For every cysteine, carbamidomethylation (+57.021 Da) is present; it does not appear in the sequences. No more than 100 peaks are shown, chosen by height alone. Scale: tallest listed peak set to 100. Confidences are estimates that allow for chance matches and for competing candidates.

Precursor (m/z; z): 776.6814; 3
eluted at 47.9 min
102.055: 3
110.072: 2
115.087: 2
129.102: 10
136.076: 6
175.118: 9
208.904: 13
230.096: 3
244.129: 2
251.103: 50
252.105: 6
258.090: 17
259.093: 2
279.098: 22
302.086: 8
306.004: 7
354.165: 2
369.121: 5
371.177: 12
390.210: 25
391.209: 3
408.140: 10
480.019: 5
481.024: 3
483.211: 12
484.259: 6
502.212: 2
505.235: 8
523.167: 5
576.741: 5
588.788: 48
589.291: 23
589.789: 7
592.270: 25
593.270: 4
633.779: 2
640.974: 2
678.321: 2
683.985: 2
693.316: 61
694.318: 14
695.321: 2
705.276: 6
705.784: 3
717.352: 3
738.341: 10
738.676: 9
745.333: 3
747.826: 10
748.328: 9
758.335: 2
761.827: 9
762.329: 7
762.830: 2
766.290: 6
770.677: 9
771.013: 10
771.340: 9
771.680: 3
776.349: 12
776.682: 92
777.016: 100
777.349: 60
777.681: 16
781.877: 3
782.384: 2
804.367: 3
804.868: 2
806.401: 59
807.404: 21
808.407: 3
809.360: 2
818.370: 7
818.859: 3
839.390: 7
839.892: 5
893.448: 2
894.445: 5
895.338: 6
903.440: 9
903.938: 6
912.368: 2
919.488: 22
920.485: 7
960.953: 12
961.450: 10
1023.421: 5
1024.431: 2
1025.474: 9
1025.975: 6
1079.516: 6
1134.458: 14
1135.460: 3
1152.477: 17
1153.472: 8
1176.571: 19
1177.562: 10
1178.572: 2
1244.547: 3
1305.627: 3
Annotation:
175.12  y1
390.21  y3
505.24  y4
592.27  y5
693.32  y6
806.40  y7
919.49  y8
1079.52  y9
1176.57  y10
588.79  y10²⁺
1305.63  y11
717.35  y12²⁺
781.88  y13²⁺
839.39  y14²⁺
903.44  y15²⁺
960.95  y16²⁺
640.97  y16³⁺
1025.47  y17²⁺
683.99  y17³⁺
738.34  y18³⁺
279.10  b2
408.14  b3
523.17  b4
766.29  b6
895.34  b7
1023.42  b8
1152.48  b9
576.74  b9²⁺
705.28  b11²⁺
761.83  b12²⁺
818.37  b13²⁺
894.45  y15-H2O²⁺
1134.46  b9-H2O
809.36  b13-H2O²⁺
251.10  a2
770.68  p-H2O³⁺
776.68  p³⁺
230.10  internal PC-CO
244.13  internal DK
258.09  internal PC
371.18  internal PCI
484.26  internal PCIL
502.21  internal DEKE
102.06  immonium E
136.08  immonium Y
252.11  a2 iso1
259.09  internal PC iso1
589.29  y10²⁺ iso1
589.79  y10²⁺ iso2
593.27  y5 iso1
694.32  y6 iso1
695.32  y6 iso2
705.78  b11²⁺ iso1
738.68  y18³⁺ iso1
762.33  b12²⁺ iso1
762.83  b12²⁺ iso2
771.01  p-H2O³⁺ iso1
777.02  p³⁺ iso1
777.35  p³⁺ iso2
777.68  p³⁺ iso3
782.38  y13²⁺ iso1
807.40  y7 iso1
808.41  y7 iso2
839.89  y14²⁺ iso1
903.94  y15²⁺ iso1
920.49  y8 iso1
961.45  y16²⁺ iso1
1024.43  b8 iso1
1025.98  y17²⁺ iso1
1135.46  b9-H2O iso1
1153.47  b9 iso1
First choice: DYEDKDEKEPCILTSDSQR
Estimated probability: 0.99
Mods: only the fixed ones; Chemical formula: C95H150N26O40S; Calculated mass: 2327.0223 Da; Backbone bonds with an ion: 17 of 18; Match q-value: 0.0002; Order not shown by the fragments: S17-Q18

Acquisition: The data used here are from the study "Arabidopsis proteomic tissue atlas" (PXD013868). The sample was taken from Arabidopsis thaliana. Conditions of this sample: strain: Columbia-0; genotype: wild type. Enzymatic digestion was performed using trypsin. The mass spectrometer used was Q Exactive HF, with HCD as the fragmentation method.